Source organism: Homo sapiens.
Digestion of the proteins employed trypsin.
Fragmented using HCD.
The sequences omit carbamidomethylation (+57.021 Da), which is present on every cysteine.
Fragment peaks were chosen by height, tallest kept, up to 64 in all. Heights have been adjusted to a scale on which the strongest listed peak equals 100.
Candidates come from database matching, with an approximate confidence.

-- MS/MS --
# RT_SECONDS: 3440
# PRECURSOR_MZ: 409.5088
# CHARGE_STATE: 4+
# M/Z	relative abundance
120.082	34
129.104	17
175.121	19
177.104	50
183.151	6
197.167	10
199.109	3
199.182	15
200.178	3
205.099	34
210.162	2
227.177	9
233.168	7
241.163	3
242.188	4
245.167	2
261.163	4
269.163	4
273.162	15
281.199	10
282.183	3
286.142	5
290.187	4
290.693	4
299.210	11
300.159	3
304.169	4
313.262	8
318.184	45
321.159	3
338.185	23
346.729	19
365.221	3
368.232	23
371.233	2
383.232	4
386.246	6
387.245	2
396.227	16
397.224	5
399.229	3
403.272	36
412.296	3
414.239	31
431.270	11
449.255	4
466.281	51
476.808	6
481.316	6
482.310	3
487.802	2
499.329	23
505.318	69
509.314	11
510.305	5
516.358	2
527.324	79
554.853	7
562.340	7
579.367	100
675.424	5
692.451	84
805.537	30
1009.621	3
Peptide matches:
* KVADLVGFLLLKYR, 99%
Formula: C79H131N19O18 | Precursor error: +8.6 ppm | Matched intensity: 87% | Bond coverage: 11 of 13 | From protein: Melanoma-associated antigen 1 (MAGEA1, P43355) | Protein positions: 105-118 | Protein's organism: Homo sapiens | Neutral mass: 1634.006 Da | Stretches of unproven order: K1-A3
Peak identities: 175.121 = y1; 338.185 = y2; 466.281 = y3; 579.367 = y4; 290.187 = y4++; 692.451 = y5; 346.729 = y5++; 805.537 = y6; 403.272 = y6++; 476.808 = y7++; 1009.621 = y8; 505.318 = y8++; 554.853 = y9++; 299.210 = b3; 414.239 = b4; 527.324 = b5; 321.159 = y2-NH3; 449.255 = y3-NH3; 562.340 = y4-NH3; 675.424 = y5-NH3; 210.162 = b2-H2O; 281.199 = b3-H2O; 282.183 = b3-NH3; 396.227 = b4-H2O; 199.109 = b4-NH3++; 509.314 = b5-H2O; 200.178 = a2; 386.246 = a4; 499.329 = a5; 177.104 = GF-CO internal; 199.182 = LL-CO internal; 205.099 = GF internal; 227.177 = LL internal; 233.168 = FL-CO internal; 242.188 = LK internal; 261.163 = FL internal; 286.142 = VAD internal; 300.159 = ADL internal; 304.169 = VGF internal; 318.184 = GFL internal; 399.229 = VADL internal; 431.270 = GFLL internal; 120.082 = F immonium